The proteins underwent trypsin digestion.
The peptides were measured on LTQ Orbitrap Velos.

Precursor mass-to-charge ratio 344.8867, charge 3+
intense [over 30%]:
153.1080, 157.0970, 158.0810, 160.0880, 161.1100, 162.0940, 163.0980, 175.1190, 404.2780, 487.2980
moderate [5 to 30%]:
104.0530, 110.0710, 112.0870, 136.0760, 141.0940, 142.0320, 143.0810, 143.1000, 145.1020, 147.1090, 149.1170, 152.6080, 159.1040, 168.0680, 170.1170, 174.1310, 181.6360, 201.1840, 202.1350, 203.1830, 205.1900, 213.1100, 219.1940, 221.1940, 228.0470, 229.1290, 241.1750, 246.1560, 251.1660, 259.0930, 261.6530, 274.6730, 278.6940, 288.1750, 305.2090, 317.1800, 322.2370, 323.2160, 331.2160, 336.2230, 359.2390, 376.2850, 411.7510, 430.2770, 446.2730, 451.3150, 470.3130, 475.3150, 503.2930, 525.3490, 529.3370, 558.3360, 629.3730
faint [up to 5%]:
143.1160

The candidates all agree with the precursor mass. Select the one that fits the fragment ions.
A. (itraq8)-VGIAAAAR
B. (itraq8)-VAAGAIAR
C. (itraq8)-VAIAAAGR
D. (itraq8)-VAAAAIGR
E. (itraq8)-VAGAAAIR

B

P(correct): 99%
Annotation: Imm-R-NH3 (112.0870), y1+ (175.1190), y2-NH3+ (229.1290), y2+ (246.1560), y3+ (359.2390), a1+ (376.2850), b1+ (404.2780), y4+ (430.2770), b2+ (475.3150), y5+ (487.2980), y6+ (558.3360), y7+ (629.3730)